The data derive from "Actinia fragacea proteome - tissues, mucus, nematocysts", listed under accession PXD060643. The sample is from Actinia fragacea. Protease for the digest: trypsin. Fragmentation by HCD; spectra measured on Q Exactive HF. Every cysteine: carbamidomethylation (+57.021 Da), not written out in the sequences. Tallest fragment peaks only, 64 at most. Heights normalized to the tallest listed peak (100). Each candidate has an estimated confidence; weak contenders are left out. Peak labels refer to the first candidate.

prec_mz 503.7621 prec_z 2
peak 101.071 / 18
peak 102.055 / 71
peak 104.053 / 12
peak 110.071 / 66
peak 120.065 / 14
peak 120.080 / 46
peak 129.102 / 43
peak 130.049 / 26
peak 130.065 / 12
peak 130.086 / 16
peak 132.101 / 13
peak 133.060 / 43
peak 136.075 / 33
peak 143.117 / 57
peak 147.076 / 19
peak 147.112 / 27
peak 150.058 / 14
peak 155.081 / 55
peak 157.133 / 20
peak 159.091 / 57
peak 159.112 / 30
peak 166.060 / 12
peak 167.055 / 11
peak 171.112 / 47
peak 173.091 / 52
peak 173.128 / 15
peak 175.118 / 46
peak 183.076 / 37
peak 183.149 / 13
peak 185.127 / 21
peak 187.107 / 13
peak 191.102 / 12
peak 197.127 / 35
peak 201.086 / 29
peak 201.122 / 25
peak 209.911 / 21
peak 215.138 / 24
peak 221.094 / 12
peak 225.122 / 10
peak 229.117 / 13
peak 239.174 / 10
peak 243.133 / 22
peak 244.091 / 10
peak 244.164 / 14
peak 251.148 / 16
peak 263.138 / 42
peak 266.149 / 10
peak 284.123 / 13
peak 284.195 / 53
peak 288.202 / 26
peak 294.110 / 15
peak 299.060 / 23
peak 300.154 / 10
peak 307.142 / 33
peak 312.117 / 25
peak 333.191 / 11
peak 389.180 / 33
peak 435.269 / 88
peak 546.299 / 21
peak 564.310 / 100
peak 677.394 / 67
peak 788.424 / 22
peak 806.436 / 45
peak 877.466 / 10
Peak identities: 175.118 is y1 | 288.202 is y2 | 435.269 is y3 | 564.310 is y4 | 677.394 is y5 | 806.436 is y6 | 877.466 is y7 | 201.086 is b2 | 546.299 is y4-H2O | 788.424 is y6-H2O | 183.076 is b2-H2O | 312.117 is b3-H2O | 102.055 is a1 | 173.091 is a2 | 120.080 is imm F
Match: EAELEFLR (very high, 99%)
Mods: none; Formula: C45H71N11O15; Monoisotopic mass: 1005.5131 Da; Precursor error: -3.4 ppm; Backbone bonds with an ion: 7 of 7; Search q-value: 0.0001; Precursor neutral mass: 1005.510 Da; Specificity: one end was not made by the enzyme; Residues the ladder does not order: none